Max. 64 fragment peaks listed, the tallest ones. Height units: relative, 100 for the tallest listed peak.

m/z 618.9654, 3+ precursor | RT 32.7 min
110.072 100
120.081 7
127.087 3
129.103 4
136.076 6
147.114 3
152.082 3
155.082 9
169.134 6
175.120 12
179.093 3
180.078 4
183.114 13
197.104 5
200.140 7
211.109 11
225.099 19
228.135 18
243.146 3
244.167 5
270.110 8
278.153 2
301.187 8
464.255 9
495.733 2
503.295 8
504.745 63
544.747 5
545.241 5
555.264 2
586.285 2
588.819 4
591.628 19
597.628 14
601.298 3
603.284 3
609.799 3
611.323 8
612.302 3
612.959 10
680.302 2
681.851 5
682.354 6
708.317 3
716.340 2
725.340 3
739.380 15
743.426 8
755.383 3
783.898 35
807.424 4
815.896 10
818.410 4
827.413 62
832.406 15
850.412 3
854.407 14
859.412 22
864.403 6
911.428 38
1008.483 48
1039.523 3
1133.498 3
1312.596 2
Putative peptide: HSGFGENYRPQM[Oxidation]FIR
ID confidence: 0.90
Modifications: oxidation on M12; Monoisotopic mass: 1853.8631 Da; Precursor error: +6.0 ppm; Share of listed intensity explained: 43%; Bonds covered: 4 of 14; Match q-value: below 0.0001; Protein match: Elongation factor Tu, mitochondrial (TUF1, P02992); Position in protein: 359-373; Protein's organism: Saccharomyces cerevisiae
Peak identities:
110.072  imm(H)
120.081  imm(F)
136.076  imm(Y)
175.120  y(1)
197.104  a(2)
225.099  b(2)
597.628  precursor-CH4SO+++
612.302  y(9)-NH3++
612.959  precursor-H2O+++
743.426  y(6)-CH4SO
783.898  y(13)-CH4SO++
807.424  y(6)
815.896  y(13)++
827.413  y(14)-CH4SO++
850.412  y(14)-H2O++
859.412  y(14)++
Probably co-isolated: LNPGDGAFYGPK (2+), giving y(1) 147.114, b(2) 228.135, y(2) 244.167, y(3) 301.187, y(4) 464.255, y(5) 611.323, y(6) 682.354, y(7) 739.380, y(8) 854.407, y(9) 911.428, y(10) 1008.483

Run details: The specimen is from Saccharomyces cerevisiae. Sample details: material: mitochondria; genotype: wild type; method: Orbitrap Exploris 480, DDA positive mode. The proteins underwent trypsin digestion. Note that fragmentation was by HCD.